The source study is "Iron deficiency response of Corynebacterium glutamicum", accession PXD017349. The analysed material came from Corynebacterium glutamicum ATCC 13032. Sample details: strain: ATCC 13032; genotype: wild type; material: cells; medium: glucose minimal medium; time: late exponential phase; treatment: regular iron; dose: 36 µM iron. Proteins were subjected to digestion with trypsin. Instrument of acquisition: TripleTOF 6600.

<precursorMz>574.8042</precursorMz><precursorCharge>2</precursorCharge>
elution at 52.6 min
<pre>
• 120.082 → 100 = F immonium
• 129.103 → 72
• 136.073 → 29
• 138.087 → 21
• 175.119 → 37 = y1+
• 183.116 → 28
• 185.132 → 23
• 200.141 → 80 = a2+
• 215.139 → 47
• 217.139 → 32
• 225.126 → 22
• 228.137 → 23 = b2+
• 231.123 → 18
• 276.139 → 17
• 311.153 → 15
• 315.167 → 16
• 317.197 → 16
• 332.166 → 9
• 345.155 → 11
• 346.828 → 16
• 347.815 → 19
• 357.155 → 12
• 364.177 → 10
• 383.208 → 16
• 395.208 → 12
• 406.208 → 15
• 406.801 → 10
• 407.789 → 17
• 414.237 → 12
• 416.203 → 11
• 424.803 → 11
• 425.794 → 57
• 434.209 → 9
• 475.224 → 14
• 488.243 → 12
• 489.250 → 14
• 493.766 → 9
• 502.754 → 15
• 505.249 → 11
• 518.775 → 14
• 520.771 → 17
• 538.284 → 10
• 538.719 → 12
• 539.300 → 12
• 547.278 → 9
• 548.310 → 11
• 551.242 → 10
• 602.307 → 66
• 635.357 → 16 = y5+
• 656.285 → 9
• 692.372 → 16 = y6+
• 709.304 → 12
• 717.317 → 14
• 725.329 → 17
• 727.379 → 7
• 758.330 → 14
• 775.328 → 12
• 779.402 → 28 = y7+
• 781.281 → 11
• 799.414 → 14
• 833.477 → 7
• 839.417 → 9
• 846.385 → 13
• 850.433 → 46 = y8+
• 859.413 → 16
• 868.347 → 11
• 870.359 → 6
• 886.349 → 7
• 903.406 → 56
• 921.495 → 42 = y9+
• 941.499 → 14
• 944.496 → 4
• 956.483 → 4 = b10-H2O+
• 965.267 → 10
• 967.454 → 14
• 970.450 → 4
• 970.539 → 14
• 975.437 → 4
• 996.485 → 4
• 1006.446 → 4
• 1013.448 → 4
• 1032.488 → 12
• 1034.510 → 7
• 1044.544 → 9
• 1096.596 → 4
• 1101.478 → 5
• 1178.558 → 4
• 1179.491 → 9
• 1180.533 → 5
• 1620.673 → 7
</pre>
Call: NLAASGFALER, 99%
Modified residues: none
Elemental formula: C50H81N15O16
Calculated monoisotopic mass: 1147.5986 Da
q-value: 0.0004